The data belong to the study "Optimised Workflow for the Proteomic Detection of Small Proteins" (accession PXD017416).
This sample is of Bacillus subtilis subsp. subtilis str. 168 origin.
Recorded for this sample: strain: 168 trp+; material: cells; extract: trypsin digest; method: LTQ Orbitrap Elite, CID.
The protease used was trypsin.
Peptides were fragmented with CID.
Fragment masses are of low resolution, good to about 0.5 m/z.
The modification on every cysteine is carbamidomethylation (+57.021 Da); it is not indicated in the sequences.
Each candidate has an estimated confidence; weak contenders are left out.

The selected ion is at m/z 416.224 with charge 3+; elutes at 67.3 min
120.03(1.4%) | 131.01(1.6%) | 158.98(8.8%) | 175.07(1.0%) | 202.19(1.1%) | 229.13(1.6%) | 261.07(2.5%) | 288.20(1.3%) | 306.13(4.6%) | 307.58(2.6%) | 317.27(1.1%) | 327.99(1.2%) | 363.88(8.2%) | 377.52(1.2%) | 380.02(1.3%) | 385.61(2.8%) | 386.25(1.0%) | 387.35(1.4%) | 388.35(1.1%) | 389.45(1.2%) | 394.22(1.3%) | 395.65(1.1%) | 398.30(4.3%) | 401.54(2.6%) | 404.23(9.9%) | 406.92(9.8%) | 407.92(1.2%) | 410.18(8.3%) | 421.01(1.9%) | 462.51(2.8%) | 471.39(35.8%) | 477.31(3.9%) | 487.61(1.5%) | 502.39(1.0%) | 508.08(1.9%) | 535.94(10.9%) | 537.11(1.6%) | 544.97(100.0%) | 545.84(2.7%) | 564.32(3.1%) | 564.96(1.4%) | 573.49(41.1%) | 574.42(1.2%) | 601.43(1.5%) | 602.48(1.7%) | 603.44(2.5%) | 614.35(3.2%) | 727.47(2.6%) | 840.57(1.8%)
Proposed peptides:
1. TGFTLIHSGWK, 99%
Modified residues: none
Chemical formula: C59H87N15O15
Calculated monoisotopic mass: 1245.6506 Da
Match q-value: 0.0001
Protein: Uncharacterized protein YndB (yndB, O31806)
Location: 96-106
Taxon: Bacillus subtilis
Observed mass: 1245.650 Da
Order not fixed by the main ion series: T4-L5, S8-K11
Annotated peaks:
120.03(1.4%) <n/a> | 131.01(1.6%) <n/a> | 158.98(8.8%) <n/a> | 175.07(1.0%) <n/a> | 202.19(1.1%) <n/a> | 229.13(1.6%) <n/a> | 261.07(2.5%) <b5++> | 288.20(1.3%) <n/a> | 306.13(4.6%) <b3+> | 307.58(2.6%) <y5++> | 317.27(1.1%) <n/a> | 327.99(1.2%) <n/a> | 363.88(8.2%) <y9+++> | 377.52(1.2%) <n/a> | 380.02(1.3%) <n/a> | 385.61(2.8%) <b7++> | 386.25(1.0%) <n/a> | 387.35(1.4%) <n/a> | 388.35(1.1%) <n/a> | 389.45(1.2%) <n/a> | 394.22(1.3%) <n/a> | 395.65(1.1%) <n/a> | 398.30(4.3%) <n/a> | 401.54(2.6%) <n/a> | 404.23(9.9%) <n/a> | 406.92(9.8%) <n/a> | 407.92(1.2%) <n/a> | 410.18(8.3%) <parent-H2O+++> | 421.01(1.9%) <n/a> | 462.51(2.8%) <y8-H2O++> | 471.39(35.8%) <y8++> | 477.31(3.9%) <y4+> | 487.61(1.5%) <n/a> | 502.39(1.0%) <n/a> | 508.08(1.9%) <n/a> | 535.94(10.9%) <y9-H2O++> | 537.11(1.6%) <n/a> | 544.97(100.0%) <y9++> | 545.84(2.7%) <n/a> | 564.32(3.1%) <y10-H2O++> | 564.96(1.4%) <n/a> | 573.49(41.1%) <y10++> | 574.42(1.2%) <n/a> | 601.43(1.5%) <n/a> | 602.48(1.7%) <n/a> | 603.44(2.5%) <n/a> | 614.35(3.2%) <y5+> | 727.47(2.6%) <y6+> | 840.57(1.8%) <n/a>